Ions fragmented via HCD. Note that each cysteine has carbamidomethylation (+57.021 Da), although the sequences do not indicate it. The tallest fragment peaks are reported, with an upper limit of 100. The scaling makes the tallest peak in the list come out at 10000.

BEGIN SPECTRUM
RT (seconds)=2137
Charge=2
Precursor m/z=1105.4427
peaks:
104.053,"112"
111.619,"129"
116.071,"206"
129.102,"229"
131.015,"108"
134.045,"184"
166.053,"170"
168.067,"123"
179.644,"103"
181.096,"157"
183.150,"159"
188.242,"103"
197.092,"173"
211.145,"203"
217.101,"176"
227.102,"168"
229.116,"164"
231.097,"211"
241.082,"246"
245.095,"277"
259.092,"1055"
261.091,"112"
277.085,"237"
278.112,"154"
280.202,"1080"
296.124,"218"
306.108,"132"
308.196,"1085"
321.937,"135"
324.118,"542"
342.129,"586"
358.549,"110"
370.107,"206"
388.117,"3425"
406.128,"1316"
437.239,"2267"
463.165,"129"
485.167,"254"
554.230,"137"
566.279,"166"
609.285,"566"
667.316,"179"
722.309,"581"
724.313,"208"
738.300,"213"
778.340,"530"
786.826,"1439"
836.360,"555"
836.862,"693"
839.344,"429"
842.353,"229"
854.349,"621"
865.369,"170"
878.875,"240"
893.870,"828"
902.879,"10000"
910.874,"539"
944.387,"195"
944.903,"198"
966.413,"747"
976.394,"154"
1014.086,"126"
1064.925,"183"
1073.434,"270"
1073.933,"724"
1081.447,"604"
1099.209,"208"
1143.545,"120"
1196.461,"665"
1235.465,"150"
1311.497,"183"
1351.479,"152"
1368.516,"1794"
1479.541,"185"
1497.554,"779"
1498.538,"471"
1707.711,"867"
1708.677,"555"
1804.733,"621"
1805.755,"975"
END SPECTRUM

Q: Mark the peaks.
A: 134.045 = y1, 778.340 = y6, 865.369 = y7, 966.413 = y8, 1081.447 = y9, 1196.461 = y10, 1311.497 = y11, 1368.516 = y12, 1497.554 = y13, 1707.711 = y15, 854.349 = y15^2, 1804.733 = y16, 902.879 = y16^2, 976.394 = y17^2, 259.092 = b2, 406.128 = b3, 842.353 = b7, 1351.479 = y12-NH3, 1479.541 = y13-H2O, 893.870 = y16-H2O^2, 241.082 = b2-H2O, 342.129 = b3-CH4SO, 388.117 = b3-H2O, 485.167 = b4-H2O, 231.097 = a2, 1073.434 = precursor-CH4SO^2, 183.150 = internal PL-CO, 211.145 = internal PL, 217.101 = internal M(ox)P-CO, 229.116 = internal EV, 245.095 = internal M(ox)P, 261.091 = internal ME, 277.085 = internal EM(ox), 308.196 = internal PPL, 437.239 = internal PPLE, 609.285 = internal PPLEGD, 104.053 = imm. M

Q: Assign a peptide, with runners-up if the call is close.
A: EEM(ox)PPLEGDDDTSRMEEVD (prob. 99%)

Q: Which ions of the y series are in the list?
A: y1, y6, y7, y8, y9, y10, y11, y12, y13, y15, y16 and y17.